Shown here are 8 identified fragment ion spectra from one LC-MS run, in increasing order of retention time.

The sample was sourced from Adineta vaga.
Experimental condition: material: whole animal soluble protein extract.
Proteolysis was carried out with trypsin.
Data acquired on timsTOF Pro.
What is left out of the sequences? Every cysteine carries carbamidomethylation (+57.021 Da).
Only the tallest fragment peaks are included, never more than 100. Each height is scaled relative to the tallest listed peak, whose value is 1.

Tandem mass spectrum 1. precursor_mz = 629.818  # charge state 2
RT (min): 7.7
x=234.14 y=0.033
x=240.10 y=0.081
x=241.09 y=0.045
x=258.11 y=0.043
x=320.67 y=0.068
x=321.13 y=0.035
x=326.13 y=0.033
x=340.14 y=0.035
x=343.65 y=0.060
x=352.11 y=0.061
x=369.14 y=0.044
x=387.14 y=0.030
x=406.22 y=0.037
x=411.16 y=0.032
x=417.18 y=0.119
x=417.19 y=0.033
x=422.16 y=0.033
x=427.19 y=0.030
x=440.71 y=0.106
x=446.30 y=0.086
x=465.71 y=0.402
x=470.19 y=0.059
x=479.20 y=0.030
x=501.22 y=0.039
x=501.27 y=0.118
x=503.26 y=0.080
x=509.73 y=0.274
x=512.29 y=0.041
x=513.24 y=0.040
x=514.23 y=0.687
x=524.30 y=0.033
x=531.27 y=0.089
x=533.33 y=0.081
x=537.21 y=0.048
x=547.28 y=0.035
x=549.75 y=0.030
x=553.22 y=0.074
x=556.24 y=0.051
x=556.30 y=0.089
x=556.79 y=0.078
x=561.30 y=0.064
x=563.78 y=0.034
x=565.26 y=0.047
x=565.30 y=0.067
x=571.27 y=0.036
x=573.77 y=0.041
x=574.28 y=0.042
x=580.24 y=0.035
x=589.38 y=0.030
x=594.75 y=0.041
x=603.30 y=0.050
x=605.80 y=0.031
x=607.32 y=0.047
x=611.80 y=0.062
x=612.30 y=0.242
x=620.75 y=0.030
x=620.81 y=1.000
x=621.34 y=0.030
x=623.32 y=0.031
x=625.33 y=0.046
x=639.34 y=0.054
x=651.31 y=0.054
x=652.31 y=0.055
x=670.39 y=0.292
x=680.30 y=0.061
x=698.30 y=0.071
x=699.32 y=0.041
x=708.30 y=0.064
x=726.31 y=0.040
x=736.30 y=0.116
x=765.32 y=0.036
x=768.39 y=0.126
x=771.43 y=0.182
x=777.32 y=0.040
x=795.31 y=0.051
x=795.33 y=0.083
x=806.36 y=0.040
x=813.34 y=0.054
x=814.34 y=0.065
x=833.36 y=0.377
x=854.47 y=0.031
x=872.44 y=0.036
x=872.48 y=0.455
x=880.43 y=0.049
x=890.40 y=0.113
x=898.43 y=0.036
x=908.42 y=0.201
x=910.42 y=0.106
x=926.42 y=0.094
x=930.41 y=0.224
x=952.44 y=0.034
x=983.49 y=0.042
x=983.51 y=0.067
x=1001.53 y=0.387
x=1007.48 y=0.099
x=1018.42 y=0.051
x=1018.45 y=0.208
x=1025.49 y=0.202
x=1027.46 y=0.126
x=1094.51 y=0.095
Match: EQETTHSLVSK - confident, 99%
Theoretical neutral mass: 1257.6201 Da
Observed mass: 1257.621 Da
Peak identities:
234.14  y2
240.10  b2-H2O
258.11  b2
369.14  b3-H2O
427.19  int(TTHS)
446.30  y4
470.19  b4-H2O
501.27  y9++
513.24  b9++
533.33  y5
556.30  y10-H2O++
565.30  y10++
620.81  p-H2O++
670.39  y6
708.30  b6-H2O
726.31  b6
771.43  y7
795.33  b7-H2O
813.34  b7
854.47  y8-H2O
872.48  y8
898.43  a8
908.42  b8-H2O
926.42  b8
983.51  y9-H2O
1001.53  y9
1007.48  b9-H2O
1025.49  b9
1094.51  b10-H2O

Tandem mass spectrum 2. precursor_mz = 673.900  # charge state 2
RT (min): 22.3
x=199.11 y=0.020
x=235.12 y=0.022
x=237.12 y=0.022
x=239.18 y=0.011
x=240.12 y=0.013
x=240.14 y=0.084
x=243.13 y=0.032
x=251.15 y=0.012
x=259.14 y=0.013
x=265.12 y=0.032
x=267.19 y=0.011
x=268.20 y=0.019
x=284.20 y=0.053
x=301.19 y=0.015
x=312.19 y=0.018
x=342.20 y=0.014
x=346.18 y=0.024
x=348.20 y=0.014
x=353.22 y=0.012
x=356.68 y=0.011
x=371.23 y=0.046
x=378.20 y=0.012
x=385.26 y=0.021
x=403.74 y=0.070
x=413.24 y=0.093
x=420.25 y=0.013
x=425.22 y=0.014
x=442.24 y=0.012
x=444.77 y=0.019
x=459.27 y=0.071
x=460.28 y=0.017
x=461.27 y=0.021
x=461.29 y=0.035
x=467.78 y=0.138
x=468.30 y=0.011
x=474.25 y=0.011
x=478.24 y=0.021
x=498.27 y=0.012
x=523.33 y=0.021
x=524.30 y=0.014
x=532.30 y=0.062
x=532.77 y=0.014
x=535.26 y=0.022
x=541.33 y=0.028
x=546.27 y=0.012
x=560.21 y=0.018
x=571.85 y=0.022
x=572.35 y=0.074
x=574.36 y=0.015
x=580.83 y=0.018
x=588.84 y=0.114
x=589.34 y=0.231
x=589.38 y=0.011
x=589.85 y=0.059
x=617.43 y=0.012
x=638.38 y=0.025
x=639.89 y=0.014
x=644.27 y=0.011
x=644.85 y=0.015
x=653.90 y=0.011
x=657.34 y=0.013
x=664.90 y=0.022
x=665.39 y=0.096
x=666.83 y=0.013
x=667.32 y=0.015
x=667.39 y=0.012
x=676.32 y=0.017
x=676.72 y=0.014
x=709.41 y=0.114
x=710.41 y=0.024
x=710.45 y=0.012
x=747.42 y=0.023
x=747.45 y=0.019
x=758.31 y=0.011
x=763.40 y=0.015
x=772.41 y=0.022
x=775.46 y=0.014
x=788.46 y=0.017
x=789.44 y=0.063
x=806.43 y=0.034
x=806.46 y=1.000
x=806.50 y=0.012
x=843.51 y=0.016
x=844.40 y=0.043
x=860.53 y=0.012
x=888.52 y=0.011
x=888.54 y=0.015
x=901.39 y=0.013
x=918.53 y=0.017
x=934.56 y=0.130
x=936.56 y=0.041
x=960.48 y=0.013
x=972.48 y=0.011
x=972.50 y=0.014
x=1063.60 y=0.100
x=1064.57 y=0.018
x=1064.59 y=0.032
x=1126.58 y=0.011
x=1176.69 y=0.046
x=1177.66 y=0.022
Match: AVLEKPHIINGR - confident, 99%
Theoretical neutral mass: 1345.7830 Da
Observed mass: 1345.785 Da
Peak identities:
235.12  int(PH)
243.13  int(LE)
284.20  b3
342.20  int(VLE)
346.18  y3
348.20  int(PHI)
353.22  int(LEK-H2O)
371.23  int(LEK)
403.74  y7++
413.24  b4
442.24  y4-NH3
444.77  b8++
459.27  y4
461.29  int(PHII)
467.78  y8++
523.33  b5-H2O
524.30  b5-NH3
532.30  y9++
541.33  b5
572.35  y5
588.84  y10++
638.38  b6
664.90  p-H2O++
665.39  p-NH3++
709.41  y6
747.45  a7
775.46  b7
789.44  y7-NH3
806.46  y7
860.53  a8
888.52  b8
934.56  y8
1063.60  y9
1176.69  y10

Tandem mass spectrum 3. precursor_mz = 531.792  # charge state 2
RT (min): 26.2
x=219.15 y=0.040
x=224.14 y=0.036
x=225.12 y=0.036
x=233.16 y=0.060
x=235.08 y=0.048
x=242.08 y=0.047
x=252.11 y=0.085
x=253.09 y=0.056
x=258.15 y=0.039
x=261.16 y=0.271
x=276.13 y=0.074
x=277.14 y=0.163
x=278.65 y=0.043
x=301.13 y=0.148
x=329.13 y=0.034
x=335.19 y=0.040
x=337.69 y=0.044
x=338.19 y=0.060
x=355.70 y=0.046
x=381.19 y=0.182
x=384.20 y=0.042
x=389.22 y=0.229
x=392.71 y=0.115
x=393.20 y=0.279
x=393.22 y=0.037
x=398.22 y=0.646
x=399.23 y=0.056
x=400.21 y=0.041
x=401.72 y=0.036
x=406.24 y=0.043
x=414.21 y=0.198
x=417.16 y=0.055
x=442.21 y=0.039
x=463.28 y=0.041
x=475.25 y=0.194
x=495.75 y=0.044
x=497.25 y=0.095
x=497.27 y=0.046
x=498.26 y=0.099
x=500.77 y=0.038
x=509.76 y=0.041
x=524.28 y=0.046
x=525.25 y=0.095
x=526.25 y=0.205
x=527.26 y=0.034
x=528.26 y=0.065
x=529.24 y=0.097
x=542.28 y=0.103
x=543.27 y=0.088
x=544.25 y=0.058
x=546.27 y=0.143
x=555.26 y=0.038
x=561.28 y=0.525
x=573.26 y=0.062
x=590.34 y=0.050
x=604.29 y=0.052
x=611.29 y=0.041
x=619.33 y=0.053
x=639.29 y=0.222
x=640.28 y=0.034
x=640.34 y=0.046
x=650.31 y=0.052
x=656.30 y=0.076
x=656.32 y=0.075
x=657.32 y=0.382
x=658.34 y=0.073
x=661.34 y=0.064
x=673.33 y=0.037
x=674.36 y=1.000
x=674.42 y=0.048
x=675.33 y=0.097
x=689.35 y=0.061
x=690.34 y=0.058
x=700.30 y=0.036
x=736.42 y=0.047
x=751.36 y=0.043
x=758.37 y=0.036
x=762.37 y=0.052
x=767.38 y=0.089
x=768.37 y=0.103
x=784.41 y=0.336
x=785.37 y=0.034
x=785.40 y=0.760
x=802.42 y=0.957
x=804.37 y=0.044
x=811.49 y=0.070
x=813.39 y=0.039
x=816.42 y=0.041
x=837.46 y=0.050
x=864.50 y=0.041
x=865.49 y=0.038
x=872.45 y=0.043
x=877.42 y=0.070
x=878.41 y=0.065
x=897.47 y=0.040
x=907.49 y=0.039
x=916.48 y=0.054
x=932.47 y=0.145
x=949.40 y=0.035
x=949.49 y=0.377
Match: LFQLYHNK - confident, 99%
Theoretical neutral mass: 1061.5658 Da
Observed mass: 1061.569 Da
Peak identities:
233.16  a2
252.11  int(HN)
261.16  b2
276.13  int(FQ)
301.13  int(YH)
337.69  y5++
381.19  y3-NH3
389.22  b3
392.71  b6-H2O++
393.20  b6-NH3++
398.22  y3
401.72  b6++
414.21  int(LYH)
475.25  y7++
528.26  int(LYHN)
544.25  y4-NH3
561.28  y4
674.36  y5
784.41  b6-H2O
785.40  b6-NH3
916.48  b7
932.47  y7-NH3
949.49  y7

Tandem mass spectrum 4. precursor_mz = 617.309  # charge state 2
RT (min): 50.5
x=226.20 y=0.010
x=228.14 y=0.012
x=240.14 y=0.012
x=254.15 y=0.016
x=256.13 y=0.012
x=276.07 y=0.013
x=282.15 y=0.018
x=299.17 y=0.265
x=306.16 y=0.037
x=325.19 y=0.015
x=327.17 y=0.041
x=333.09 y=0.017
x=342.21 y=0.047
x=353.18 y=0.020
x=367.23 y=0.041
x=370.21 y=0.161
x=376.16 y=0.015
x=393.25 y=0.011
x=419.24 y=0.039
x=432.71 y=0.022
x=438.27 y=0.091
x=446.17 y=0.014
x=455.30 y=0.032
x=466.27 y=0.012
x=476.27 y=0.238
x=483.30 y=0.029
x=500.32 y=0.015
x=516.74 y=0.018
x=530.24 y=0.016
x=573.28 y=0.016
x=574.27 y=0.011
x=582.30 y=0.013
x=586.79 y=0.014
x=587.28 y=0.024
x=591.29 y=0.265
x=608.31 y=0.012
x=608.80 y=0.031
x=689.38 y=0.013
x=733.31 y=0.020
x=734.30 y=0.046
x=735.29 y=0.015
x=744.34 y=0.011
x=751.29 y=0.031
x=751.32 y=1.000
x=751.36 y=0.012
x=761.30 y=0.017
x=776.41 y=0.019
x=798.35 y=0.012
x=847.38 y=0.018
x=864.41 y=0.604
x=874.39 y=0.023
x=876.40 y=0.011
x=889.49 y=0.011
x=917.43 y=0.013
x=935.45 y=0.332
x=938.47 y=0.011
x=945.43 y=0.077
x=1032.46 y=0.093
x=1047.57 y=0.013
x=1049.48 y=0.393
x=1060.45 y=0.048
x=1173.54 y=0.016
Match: ALNALCDGLMR - confident, 99%
Theoretical neutral mass: 1232.6006 Da
Observed mass: 1232.603 Da
Peak identities:
228.14  int(LN)
276.07  int(CD)
282.15  b3-NH3
299.17  b3
306.16  y2
333.09  int(CDG)
342.21  a4
353.18  b4-NH3
370.21  b4
376.16  y6++
419.24  y3
432.71  y7++
446.17  int(LCDG)
455.30  a5
466.27  b5-NH3
476.27  y4
483.30  b5
516.74  y9-NH3++
573.28  y5-H2O
574.27  y5-NH3
591.29  y5
608.31  p-H2O++
608.80  p-NH3++
733.31  y6-H2O
734.30  y6-NH3
751.32  y6
798.35  b8-NH3
847.38  y7-NH3
864.41  y7
917.43  y8-H2O
935.45  y8
1032.46  y9-NH3
1049.48  y9

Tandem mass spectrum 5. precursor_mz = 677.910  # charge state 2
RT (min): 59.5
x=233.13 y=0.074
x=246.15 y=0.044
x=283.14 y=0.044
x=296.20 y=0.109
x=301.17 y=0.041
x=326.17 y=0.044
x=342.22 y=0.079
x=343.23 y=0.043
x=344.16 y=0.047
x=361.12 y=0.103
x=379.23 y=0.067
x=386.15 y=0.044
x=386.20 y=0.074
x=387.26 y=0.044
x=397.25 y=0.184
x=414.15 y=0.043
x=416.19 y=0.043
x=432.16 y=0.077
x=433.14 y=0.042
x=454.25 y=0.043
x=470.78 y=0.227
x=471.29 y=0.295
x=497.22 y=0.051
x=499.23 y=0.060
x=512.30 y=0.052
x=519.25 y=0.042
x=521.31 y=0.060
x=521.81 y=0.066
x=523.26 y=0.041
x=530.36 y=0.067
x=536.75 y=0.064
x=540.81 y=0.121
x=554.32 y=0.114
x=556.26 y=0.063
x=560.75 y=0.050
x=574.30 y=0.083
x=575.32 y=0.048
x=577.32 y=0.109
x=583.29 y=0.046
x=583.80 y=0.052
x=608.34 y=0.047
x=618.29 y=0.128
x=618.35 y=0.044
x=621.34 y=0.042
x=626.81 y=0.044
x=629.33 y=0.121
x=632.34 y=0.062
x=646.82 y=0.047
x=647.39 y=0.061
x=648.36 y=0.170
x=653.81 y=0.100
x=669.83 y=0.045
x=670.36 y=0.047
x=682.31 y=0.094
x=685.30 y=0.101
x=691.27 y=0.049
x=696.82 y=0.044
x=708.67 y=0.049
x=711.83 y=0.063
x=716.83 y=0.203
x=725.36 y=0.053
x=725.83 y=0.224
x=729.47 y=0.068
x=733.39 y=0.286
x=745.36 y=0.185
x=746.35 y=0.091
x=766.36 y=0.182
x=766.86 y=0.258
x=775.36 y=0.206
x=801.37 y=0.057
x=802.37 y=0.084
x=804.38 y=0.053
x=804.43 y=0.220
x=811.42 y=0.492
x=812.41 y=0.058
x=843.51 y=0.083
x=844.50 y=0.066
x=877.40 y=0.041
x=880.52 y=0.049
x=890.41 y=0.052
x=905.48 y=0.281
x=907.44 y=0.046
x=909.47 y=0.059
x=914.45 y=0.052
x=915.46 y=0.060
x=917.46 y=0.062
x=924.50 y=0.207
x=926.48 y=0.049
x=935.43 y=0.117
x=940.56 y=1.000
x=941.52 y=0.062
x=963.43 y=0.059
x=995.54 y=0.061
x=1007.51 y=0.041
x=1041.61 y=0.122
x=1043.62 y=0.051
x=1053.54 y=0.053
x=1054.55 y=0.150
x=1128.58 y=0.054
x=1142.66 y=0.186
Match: VLTTPGGSLLLAGR - fairly confident, 90%
Theoretical neutral mass: 1353.7980 Da
Observed mass: 1353.805 Da
Peak identities:
296.20  b3-H2O
397.25  b4-H2O
470.78  y10++
512.30  b5
521.31  y11++
521.81  y11++ isotope
608.34  b7-H2O
729.47  y7
843.51  y9
940.56  y10
1041.61  y11
1142.66  y12
Further peaks fit a co-eluting peptide: MDNALYAISMAR [z=2] - b3 361.12, y5 577.32, y6 648.36, y7 811.42, y8 924.50, y9 995.54

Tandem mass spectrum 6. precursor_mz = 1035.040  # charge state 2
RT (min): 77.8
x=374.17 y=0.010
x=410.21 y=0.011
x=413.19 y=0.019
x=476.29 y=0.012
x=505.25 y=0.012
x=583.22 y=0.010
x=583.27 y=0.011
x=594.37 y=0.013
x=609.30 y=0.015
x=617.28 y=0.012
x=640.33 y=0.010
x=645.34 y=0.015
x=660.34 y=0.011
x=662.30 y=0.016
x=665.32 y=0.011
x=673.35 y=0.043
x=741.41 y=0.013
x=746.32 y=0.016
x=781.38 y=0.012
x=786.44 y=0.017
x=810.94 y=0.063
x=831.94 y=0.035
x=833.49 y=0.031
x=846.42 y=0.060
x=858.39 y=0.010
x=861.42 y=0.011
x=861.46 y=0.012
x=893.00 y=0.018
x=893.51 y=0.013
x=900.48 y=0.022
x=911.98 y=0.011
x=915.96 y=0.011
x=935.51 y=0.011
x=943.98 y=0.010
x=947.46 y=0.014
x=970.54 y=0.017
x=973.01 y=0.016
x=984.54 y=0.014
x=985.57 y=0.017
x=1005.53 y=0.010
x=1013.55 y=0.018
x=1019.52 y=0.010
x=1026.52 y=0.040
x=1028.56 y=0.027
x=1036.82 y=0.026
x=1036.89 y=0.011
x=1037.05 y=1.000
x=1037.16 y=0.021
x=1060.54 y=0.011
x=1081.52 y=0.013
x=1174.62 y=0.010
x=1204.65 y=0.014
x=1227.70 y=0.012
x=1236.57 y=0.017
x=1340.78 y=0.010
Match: ALYNFQQSFHPLFSITR - fairly confident, 90%
Theoretical neutral mass: 2068.0530 Da
Observed mass: 2068.065 Da
Peak identities:
476.29  y4
609.30  b5
833.49  y7
970.54  y8
1026.52  p-NH3++
1081.52  b9-H2O
1204.65  y10
1236.57  b10

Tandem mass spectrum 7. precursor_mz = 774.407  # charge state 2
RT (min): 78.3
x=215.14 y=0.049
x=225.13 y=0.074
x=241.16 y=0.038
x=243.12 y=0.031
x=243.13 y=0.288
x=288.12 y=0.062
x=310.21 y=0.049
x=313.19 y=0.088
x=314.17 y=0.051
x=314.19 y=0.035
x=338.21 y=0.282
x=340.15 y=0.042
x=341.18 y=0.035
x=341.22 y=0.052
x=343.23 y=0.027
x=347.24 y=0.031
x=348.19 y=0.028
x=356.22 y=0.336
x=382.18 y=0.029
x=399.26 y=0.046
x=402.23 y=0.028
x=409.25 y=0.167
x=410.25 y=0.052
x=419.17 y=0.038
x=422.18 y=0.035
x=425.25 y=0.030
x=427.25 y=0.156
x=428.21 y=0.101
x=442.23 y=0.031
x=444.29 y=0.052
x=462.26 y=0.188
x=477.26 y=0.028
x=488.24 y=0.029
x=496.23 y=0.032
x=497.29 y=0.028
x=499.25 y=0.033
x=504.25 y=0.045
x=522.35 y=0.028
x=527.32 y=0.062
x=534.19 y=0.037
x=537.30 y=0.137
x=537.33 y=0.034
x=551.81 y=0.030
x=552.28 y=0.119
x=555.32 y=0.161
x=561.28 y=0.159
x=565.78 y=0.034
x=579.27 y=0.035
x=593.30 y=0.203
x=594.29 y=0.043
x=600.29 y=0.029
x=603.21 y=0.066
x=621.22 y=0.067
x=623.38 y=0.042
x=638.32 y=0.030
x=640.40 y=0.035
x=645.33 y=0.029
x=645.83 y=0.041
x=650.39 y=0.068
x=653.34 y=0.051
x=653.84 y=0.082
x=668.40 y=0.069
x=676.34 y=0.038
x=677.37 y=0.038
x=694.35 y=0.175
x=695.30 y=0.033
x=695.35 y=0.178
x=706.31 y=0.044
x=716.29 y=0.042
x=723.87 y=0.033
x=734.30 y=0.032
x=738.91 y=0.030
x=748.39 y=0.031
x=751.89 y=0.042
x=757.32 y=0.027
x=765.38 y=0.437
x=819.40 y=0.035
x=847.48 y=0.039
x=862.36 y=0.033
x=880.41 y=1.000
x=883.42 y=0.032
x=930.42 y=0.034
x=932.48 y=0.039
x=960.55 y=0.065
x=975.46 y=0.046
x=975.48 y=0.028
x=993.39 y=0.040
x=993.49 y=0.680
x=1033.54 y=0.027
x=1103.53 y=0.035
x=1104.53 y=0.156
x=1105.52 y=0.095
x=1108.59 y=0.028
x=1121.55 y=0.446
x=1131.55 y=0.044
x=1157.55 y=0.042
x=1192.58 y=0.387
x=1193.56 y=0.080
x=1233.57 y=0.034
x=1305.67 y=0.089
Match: ELLAQLDATMDSIK - confident, 99%
Theoretical neutral mass: 1546.7913 Da
Observed mass: 1546.799 Da
Peak identities:
215.14  a2
225.13  b2-H2O
243.13  b2
288.12  int(DAT)
313.19  int(LAQ)
338.21  b3-H2O
356.22  b3
399.26  a4
409.25  b4-H2O
427.25  b4
428.21  int(AQLD)
462.26  y4
488.24  y9-H2O++
527.32  a5
537.30  b5-H2O
552.28  y10-H2O++
555.32  b5
561.28  y10++
593.30  y5
640.40  a6
650.39  b6-H2O
653.34  y12++
668.40  b6
676.34  y6-H2O
694.35  y6
765.38  y7
880.41  y8
975.48  y9-H2O
993.49  y9
1103.53  y10-H2O
1104.53  y10-NH3
1121.55  y10
1192.58  y11
1305.67  y12

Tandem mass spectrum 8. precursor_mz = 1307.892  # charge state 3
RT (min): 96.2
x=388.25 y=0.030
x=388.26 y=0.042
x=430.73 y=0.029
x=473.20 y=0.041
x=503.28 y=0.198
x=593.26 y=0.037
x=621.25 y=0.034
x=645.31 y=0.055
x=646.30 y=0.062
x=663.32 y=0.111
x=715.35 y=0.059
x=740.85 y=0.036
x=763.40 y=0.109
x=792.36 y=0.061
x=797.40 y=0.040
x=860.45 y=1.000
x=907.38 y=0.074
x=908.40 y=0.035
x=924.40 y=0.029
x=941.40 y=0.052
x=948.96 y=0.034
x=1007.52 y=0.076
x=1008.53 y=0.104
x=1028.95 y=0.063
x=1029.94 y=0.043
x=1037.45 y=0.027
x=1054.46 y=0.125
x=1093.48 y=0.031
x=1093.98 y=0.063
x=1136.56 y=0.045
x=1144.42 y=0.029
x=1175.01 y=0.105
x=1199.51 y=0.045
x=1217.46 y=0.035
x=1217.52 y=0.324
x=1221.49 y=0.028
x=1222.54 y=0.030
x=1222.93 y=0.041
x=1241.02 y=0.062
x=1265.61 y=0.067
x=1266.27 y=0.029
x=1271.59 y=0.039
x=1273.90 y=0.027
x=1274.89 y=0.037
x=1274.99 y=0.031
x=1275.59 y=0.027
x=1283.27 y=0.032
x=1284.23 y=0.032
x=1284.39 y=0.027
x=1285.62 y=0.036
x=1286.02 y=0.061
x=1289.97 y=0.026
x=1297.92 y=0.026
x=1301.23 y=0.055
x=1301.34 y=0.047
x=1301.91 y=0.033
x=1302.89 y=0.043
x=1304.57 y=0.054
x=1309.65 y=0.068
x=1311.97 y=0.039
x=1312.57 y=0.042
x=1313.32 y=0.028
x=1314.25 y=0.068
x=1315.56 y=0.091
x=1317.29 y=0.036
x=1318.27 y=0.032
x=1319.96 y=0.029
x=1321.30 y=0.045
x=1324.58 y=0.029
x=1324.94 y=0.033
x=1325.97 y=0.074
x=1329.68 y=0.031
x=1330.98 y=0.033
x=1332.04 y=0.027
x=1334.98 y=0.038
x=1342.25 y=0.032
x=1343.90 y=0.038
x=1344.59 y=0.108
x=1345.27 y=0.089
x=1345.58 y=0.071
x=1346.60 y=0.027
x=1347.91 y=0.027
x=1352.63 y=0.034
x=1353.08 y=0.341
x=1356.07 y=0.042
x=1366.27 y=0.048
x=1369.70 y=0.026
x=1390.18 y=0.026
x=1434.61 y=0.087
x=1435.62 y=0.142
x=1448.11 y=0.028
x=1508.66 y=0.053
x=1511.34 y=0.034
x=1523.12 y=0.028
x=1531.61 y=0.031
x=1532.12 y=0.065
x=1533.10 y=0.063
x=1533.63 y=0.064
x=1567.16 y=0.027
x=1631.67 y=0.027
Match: FEWTVEDFYPQMYECGDMIQSEEFPPYDLQK - confident, 99%
Theoretical neutral mass: 3920.6572 Da
Observed mass: 3920.654 Da
Peak identities:
388.26  y3
430.73  y7++
473.20  int(PPYD)
503.28  y4
645.31  b5-H2O
663.32  b5
740.85  y12++
763.40  y6
792.36  b6
797.40  y13++
860.45  y7
907.38  b7
1007.52  y8
1028.95  y17++
1054.46  b8
1093.48  y18++
1093.98  y18++ isotope
1136.56  y9
1175.01  y19++
1199.51  b9-H2O
1217.52  b9
1265.61  y10
1301.91  p-H2O+++
1304.57  y21++
1344.59  y22-NH3++
1352.63  y11
1353.08  y22++
1434.61  y23++